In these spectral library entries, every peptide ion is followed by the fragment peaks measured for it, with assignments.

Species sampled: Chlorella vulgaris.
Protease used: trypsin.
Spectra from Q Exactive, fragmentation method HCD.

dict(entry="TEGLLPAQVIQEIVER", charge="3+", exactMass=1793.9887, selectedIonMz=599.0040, mz_array=[101.071, 102.055, 140.070, 141.102, 169.097, 175.119, 184.073, 185.165, 186.123, 203.103, 226.180, 231.097, 242.149, 258.109, 288.119, 297.155, 304.161, 306.173, 371.192, 373.207, 378.206, 396.224, 401.202, 403.230, 486.292, 496.277, 509.308, 514.288, 516.314, 519.228, 645.356, 710.307, 756.391, 773.414, 781.347, 810.434, 886.499, 909.500, 985.567, 1281.714], intensity_array=[33, 10, 10, 10, 14, 44, 26, 10, 10, 35, 15, 29, 12, 10, 30, 65, 13, 10, 10, 15, 13, 23, 23, 27, 10, 19, 10, 28, 35, 13, 51, 11, 23, 100, 14, 18, 66, 11, 32, 10], assignment=["immonium Q", "immonium E", "", "internal PA-CO", "internal PA", "y1", "", "", "", "a2", "", "b2", "internal IQ", "internal QE", "b3", "internal PAQ", "y2", "", "internal IQE", "a4", "y6-H2O(2+)", "internal PAQV", "b4", "y3", "a5", "b5-H2O", "internal PAQVI", "b5", "y4", "", "y5", "", "y6-NH3", "y6", "", "b8", "y7", "b9", "y8", "y11"])
Estimated probability: 0.99

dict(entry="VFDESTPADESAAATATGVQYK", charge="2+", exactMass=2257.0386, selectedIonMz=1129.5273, mz_array=[120.081, 169.097, 219.149, 245.076, 247.144, 263.103, 284.123, 310.175, 314.099, 332.107, 362.171, 392.145, 413.165, 415.146, 421.211, 438.234, 444.243, 463.219, 491.213, 514.221, 515.215, 532.239, 594.326, 695.375, 766.405, 867.461, 868.453, 938.501, 939.490, 1009.532, 1010.518, 1074.499, 1080.560, 1167.599, 1168.582, 1296.632, 1411.648, 1579.761, 1582.734, 1681.780], intensity_array=[41, 14, 32, 37, 23, 33, 17, 18, 24, 15, 48, 32, 22, 16, 16, 23, 13, 15, 19, 12, 14, 16, 26, 31, 26, 31, 13, 26, 15, 33, 15, 16, 16, 25, 15, 17, 12, 100, 13, 14], assignment=["immonium F", "internal PA", "a2", "internal DE", "b2", "internal FD", "internal PAD", "y2", "internal DES-H2O", "internal DES", "b3", "internal FDE", "internal PADE", "", "y3-NH3", "y3", "", "a4", "b4", "", "", "", "y5", "y6", "y7", "y8", "", "y9", "", "y10", "", "", "y11", "y12", "", "y13", "y14", "y16", "", ""])
Estimated probability: 0.99

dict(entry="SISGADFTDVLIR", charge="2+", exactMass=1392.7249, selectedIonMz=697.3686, mz_array=[101.071, 102.055, 120.081, 129.102, 130.086, 133.086, 136.075, 143.117, 145.060, 147.113, 173.128, 175.119, 184.073, 185.092, 187.107, 197.128, 201.124, 216.097, 235.106, 251.067, 331.123, 500.353, 534.225, 535.229, 607.252, 614.758, 615.251, 615.380, 616.255, 643.315, 662.318, 687.784, 688.278, 689.284, 716.431, 863.494, 978.523, 1106.566, 1193.616, 1195.601], intensity_array=[15, 12, 50, 25, 9, 15, 53, 15, 14, 14, 88, 33, 21, 12, 11, 10, 37, 15, 14, 41, 11, 13, 39, 100, 17, 13, 39, 10, 67, 9, 14, 11, 23, 30, 19, 25, 21, 11, 38, 10], assignment=["", "", "immonium F", "", "", "", "", "", "", "", "a2", "y1", "", "", "", "", "b2", "internal SGA", "", "", "internal SGAD", "y4", "", "", "", "", "", "y5", "", "", "", "", "", "", "y6", "y7", "y8", "y10", "y11", ""])
Estimated probability: 0.99

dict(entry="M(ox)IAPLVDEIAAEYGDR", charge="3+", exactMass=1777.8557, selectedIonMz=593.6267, mz_array=[101.071, 102.055, 120.081, 129.102, 133.086, 136.076, 147.113, 175.119, 183.149, 184.073, 187.144, 201.124, 211.144, 215.139, 233.132, 245.077, 251.068, 261.128, 332.164, 347.168, 355.071, 425.240, 483.869, 485.874, 486.543, 510.229, 511.225, 512.230, 512.724, 513.224, 539.889, 540.561, 542.300, 584.244, 604.285, 639.275, 710.309, 781.344, 885.434, 890.390], intensity_array=[19, 40, 100, 29, 16, 30, 26, 37, 17, 64, 51, 22, 29, 19, 15, 19, 77, 17, 32, 16, 23, 22, 15, 40, 78, 35, 32, 47, 18, 64, 23, 38, 14, 15, 16, 22, 38, 60, 19, 18], assignment=["", "immonium E", "", "", "", "immonium Y", "", "y1", "", "", "", "", "", "", "a2", "", "", "b2", "b3", "y3", "", "internal PLVD", "", "", "", "y4", "", "", "", "", "", "", "b5", "", "", "y5", "y6", "y7", "b8", ""])
Estimated probability: 0.99